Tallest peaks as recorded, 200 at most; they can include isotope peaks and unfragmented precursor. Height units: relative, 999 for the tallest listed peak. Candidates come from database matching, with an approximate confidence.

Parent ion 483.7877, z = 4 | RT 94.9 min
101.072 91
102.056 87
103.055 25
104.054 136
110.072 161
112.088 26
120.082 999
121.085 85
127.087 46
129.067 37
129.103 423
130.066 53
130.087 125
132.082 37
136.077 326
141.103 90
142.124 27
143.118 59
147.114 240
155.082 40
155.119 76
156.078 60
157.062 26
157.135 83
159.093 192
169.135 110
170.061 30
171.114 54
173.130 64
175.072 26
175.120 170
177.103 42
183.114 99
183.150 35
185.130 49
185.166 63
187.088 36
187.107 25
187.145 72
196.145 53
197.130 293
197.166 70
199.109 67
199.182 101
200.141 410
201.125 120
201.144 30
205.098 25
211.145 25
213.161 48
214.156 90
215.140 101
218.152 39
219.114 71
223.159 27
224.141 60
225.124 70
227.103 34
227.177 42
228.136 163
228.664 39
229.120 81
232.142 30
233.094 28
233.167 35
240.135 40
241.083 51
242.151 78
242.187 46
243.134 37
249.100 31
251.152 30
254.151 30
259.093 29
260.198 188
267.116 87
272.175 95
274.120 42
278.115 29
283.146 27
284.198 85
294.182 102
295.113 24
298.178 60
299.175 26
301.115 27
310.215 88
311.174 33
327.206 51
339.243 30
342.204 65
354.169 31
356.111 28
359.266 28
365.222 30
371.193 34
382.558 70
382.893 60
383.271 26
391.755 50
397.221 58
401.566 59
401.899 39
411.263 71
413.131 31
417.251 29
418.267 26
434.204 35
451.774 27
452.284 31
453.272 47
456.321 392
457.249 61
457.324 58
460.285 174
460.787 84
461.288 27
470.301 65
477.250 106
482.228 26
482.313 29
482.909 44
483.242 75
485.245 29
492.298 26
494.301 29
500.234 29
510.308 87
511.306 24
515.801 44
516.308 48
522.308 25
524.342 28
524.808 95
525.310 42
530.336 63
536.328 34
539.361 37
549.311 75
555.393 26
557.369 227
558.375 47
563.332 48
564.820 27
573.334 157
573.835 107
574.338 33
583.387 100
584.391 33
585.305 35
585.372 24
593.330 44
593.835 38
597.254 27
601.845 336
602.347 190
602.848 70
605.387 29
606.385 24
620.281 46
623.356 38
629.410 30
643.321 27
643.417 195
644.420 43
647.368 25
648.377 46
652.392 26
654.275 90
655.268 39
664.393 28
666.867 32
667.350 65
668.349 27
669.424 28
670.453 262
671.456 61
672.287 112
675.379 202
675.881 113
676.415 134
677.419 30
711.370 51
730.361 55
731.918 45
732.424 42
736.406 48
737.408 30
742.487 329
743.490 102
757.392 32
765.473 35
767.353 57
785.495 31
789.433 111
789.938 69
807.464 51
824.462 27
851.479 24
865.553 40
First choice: KLIDIFGPEHIQLRPR
Confidence in the match: 99%
Next best: none
Formula: C89H146N26O22
Theoretical neutral mass: 1931.1105 Da
Error: +5.8 ppm
Matched intensity: 32%
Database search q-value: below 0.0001
Taxon: Candida albicans
Neutral mass: 1931.122 Da
Annotated peaks:
101.072: imm Q
102.056: imm E
110.072: imm H
112.088: imm R-NH3
120.082: imm F
121.085: imm F isotope
169.135: b3-H2O++
175.120: y1
242.187: b2
272.175: y2
342.204: int LID
382.558: y9+++
382.893: y9+++ isotope
391.755: y6++
401.566: y10+++
401.899: y10+++ isotope
451.774: y7-NH3++
453.272: b4-NH3
460.285: y7++
460.787: y7++ isotope
461.288: y7++ 2nd isotope
470.301: b4
477.250: int PEHI
492.298: int HIQL
515.801: y8-H2O++
524.808: y8++
525.310: y8++ isotope
555.393: a5
564.820: y9-NH3++
573.334: y9++
573.835: y9++ isotope
574.338: y9++ 2nd isotope
583.387: b5
584.391: b5 isotope
593.330: y10-NH3++
593.835: y10-NH3++ isotope
601.845: y10++
602.347: y10++ isotope
602.848: y10++ 2nd isotope
623.356: b11-H2O++
652.392: y5-NH3
666.867: y11-NH3++
669.424: y5
675.379: y11++
675.881: y11++ isotope
731.918: y12++
732.424: y12++ isotope
765.473: y6-NH3
789.433: y13++
789.938: y13++ isotope

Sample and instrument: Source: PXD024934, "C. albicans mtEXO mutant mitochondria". The sample originates from Candida albicans. Peptides were generated by digestion with trypsin. Instrument = LTQ Orbitrap Elite; fragmentation = HCD.